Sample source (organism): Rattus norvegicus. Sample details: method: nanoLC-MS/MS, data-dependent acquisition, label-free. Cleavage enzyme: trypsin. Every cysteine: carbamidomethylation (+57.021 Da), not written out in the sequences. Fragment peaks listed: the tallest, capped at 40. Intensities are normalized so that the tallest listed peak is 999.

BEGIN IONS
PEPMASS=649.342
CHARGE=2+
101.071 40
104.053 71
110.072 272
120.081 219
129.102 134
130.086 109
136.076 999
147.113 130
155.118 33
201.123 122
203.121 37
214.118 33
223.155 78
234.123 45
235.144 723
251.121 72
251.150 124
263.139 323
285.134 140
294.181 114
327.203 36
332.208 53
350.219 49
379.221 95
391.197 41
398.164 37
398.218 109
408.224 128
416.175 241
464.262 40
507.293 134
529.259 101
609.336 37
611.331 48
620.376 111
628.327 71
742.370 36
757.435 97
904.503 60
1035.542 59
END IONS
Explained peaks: 147.113 -> y1 +K, 294.181 -> y2 +F, 408.224 -> y3 +N, 507.293 -> y4 +V, 620.376 -> y5 +L, 757.435 -> y6 +H, 379.221 -> y6++, 904.503 -> y7 +F, 1035.542 -> y8 +M, 263.139 -> b2 +YV, 129.102 -> y1-H2O, 130.086 -> y1-NH3, 391.197 -> y3-NH3, 235.144 -> a2, 214.118 -> internal-VN, 223.155 -> internal-HL-CO, 251.150 -> internal-HL, 285.134 -> internal-FH, 327.203 -> internal-LVN, 350.219 -> internal-HLV, 398.218 -> internal-FHL, 416.175 -> internal-MFH, 464.262 -> internal-HLVN, 529.259 -> internal-MFHL, 104.053 -> M immonium, 110.072 -> H immonium, 120.081 -> F immonium, 136.076 -> Y immonium
Interpretation: YVMFHLVNFK
Certainty: near certain, 99%
PTMs: none
Formula: C64H92N14O13S
Matched intensity: 88%
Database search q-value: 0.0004
Neutral mass: 1296.669 Da